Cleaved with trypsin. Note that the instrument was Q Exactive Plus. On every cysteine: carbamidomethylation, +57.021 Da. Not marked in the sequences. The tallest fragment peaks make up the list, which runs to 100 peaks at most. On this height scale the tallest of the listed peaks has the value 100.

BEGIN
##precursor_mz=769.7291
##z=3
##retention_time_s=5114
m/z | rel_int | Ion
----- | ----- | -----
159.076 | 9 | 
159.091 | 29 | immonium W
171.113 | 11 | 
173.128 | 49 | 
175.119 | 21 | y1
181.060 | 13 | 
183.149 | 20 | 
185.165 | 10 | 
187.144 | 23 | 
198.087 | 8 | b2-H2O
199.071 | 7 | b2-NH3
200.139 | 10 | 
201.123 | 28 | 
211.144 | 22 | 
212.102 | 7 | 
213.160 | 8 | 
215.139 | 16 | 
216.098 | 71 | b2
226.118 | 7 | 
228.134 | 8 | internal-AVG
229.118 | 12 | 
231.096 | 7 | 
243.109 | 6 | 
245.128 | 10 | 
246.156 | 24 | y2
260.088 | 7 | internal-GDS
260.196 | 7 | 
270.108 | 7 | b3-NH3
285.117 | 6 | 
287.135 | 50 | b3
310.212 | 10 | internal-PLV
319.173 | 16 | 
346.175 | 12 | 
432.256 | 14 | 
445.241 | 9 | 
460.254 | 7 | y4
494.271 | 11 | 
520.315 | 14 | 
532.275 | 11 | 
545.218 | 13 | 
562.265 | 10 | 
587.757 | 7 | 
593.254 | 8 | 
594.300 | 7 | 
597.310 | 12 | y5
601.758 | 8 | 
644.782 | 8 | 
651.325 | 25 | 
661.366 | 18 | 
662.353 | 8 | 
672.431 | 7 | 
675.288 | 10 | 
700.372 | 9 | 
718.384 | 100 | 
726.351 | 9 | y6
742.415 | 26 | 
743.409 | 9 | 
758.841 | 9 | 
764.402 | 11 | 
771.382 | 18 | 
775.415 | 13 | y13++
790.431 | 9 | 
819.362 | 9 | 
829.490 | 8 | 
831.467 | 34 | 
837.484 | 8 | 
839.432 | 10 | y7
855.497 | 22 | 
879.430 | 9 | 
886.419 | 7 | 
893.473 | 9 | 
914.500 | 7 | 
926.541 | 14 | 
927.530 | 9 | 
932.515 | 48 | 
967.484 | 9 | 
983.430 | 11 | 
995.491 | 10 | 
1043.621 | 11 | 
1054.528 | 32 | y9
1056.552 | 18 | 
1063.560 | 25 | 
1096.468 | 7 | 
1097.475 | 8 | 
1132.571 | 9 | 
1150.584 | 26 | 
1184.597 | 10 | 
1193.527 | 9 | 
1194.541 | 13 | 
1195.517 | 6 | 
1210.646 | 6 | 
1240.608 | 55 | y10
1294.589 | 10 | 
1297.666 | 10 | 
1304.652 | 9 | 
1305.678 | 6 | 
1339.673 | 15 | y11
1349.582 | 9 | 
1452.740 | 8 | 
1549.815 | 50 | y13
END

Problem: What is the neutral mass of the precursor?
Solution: Computed: 2306.165 Da. Method: (m/z − 1.00728) × 3.

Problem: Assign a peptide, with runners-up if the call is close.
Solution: SQAVGDSLPLVWSQLEHVDAR 99%

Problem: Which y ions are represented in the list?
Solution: y1, y2, y4, y5, y6, y7, y9, y10, y11 and y13.

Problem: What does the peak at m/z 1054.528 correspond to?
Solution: m/z 1054.528 corresponds to y9, i.e. the last 9 residues (SQLEHVDAR), charge 1+.